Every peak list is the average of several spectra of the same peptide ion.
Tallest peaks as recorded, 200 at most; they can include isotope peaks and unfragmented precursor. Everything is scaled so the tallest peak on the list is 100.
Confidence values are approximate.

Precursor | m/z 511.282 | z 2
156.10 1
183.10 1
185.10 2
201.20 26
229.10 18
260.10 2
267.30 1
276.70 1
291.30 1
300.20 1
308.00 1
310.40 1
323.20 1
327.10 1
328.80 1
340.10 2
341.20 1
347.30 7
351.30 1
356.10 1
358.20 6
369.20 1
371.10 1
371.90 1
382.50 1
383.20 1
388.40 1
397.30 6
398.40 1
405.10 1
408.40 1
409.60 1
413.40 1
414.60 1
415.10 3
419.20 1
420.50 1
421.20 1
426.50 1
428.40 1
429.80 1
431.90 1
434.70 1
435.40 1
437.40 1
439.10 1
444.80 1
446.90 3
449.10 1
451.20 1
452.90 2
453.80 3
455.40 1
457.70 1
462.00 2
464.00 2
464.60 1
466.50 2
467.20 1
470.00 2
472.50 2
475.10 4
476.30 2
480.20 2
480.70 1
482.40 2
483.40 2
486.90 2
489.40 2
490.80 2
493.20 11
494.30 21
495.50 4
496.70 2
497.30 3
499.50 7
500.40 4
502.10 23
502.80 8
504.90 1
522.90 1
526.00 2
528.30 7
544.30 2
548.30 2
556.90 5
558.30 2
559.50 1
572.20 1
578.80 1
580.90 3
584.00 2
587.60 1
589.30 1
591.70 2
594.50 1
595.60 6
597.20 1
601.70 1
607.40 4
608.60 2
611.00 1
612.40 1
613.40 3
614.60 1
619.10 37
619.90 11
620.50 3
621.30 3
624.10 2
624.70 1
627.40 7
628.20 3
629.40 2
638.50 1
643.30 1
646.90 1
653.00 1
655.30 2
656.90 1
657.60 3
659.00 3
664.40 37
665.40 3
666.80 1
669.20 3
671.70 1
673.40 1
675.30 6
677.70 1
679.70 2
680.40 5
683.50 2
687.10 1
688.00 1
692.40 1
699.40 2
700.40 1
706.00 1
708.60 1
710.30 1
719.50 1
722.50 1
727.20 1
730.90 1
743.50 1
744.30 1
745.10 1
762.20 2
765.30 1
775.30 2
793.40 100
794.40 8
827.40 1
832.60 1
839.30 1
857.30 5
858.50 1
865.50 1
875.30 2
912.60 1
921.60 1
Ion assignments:
- y3 +SIK, 347.30
- y4 +F, 494.30
- y5 +L, 607.40
- y6 +G, 664.40
- y7 +E, 793.40
- y8²⁺ +I, 453.80
- b2 +DI, 229.10
- b3 +E, 358.20
- b4 +G, 415.10
- b5 +L, 528.30
- b6 +F, 675.30
- a2, 201.20
- prec-H2O²⁺, 502.10
- y5 M+1, 608.60
- y6 M+1, 665.40
- y7 M+1, 794.40
Interpretation: DIEGLFSIK
Assignment confidence: firm
Next best: none in contention
Mods: none
Monoisotopic mass: 1020.5492 Da
Backbone bonds with an ion: 6 of 8

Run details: The origin of the sample is Schizosaccharomyces pombe. How were the ions fragmented? By CID. Fragments were measured at unit resolution, so match them within 0.5 m/z.